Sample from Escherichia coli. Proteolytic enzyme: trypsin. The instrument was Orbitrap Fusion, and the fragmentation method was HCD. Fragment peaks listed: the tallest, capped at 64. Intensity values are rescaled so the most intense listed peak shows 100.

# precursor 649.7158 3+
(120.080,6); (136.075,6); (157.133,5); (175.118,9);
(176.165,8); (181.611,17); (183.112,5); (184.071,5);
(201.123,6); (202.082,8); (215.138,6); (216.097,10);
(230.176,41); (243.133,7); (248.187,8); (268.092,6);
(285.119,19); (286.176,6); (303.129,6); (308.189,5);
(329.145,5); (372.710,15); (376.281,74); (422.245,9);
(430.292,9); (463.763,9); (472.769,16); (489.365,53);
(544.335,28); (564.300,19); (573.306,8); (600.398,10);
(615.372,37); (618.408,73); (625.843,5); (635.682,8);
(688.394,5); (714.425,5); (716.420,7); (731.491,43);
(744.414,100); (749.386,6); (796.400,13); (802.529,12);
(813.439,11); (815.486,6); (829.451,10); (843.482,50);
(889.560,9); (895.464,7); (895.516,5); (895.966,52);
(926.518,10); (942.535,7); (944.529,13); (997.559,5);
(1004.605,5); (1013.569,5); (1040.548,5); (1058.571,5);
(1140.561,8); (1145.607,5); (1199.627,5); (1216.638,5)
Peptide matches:
#1 [+229.1629]-SINAEVTNSAIELK[+229.1629]: 0.99
Elemental formula: C79[13C]8H149N19[15N]2O28; Precursor mass error: +8.5 ppm; Share of listed intensity explained: 61%; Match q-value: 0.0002; From protein: Endoribonuclease YicC (yicC, P23839); Organism: Escherichia coli; Measured neutral mass: 1946.126 Da
Matched peaks: 183.112 (internal VT-H2O), 184.071 (internal NS-H2O), 201.123 (internal VT), 202.082 (internal NS), 215.138 (internal IE-CO), 216.097 (internal TN), 243.133 (internal IE), 376.281 (y1), 430.292 (b2), 489.365 (y2), 544.335 (b3), 600.398 (y3-H2O), 615.372 (b4), 618.408 (y3), 716.420 (a5), 731.491 (y4), 744.414 (b5), 802.529 (y5), 815.486 (a6), 843.482 (b6), 889.560 (y6), 926.518 (b7-H2O), 944.529 (b7), 1058.571 (b8), 1145.607 (b9), 1199.627 (b10-NH3), 1216.638 (b10)